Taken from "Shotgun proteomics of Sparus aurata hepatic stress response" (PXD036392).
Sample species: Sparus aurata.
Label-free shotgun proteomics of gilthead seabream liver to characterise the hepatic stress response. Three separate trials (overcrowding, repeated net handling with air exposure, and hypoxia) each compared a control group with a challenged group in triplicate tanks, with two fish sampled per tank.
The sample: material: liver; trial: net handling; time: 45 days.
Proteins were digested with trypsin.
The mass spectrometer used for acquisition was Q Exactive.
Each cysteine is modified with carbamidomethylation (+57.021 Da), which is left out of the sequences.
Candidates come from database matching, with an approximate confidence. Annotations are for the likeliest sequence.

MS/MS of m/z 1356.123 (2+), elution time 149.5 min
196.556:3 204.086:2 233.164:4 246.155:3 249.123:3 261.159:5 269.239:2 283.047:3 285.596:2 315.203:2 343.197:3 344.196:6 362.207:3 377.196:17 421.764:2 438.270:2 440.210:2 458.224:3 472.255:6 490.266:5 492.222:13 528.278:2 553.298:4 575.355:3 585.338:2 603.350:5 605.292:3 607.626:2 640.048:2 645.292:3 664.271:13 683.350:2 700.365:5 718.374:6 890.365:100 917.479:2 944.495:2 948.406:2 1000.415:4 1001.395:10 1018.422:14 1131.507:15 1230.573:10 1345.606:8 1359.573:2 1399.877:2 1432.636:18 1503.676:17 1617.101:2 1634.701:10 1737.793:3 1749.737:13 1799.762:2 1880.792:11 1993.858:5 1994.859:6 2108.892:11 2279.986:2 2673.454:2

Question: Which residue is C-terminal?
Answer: Arginine (R).

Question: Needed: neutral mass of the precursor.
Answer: Evaluating 2 × (m/z − 1.00728) gives 2710.231 Da.

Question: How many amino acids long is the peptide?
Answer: The peptide is 25 residues long.

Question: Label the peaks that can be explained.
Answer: 233.164 [a2+] | 246.155 [y2+] | 249.123 [int FT] | 261.159 [b2+] | 343.197 [int TAGI] | 344.196 [b3-H2O+] | 362.207 [b3+] | 377.196 [y3+] | 438.270 [int VLQP] | 472.255 [b5-H2O+] | 490.266 [b5+] | 492.222 [y4+] | 575.355 [a6+] | 585.338 [b6-H2O+] | 603.350 [b6+] | 664.271 [y6+] | 700.365 [b7-H2O+] | 718.374 [b7+] | 890.365 [y8+] | 944.495 [b9-H2O+] | 1000.415 [y9-H2O+] | 1001.395 [y9-NH3+] | 1018.422 [y9+] | 1131.507 [y10+] | 1230.573 [y11+] | 1345.606 [y12+] | 1432.636 [y13+] | 1503.676 [y14+] | 1634.701 [y15+] | 1749.737 [y16+] | 1880.792 [y17+] | 1993.858 [y18+] | 1994.859 [y18+ isotope] | 2108.892 [y19+]

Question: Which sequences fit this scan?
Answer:
* LFTAGIDLMDMASDVLQPEGDDMAR (near certain, 99%)

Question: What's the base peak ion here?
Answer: The peak at m/z 890.365 is y8+: the last 8 residues (PEGDDMAR), charge 1+.

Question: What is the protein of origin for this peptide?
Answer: Delta(3,5)-Delta(2,4)-dienoyl-CoA isomerase, mitochondrial (ECH1, A0A671US24), residues 90 to 114.

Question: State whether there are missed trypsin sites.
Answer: No.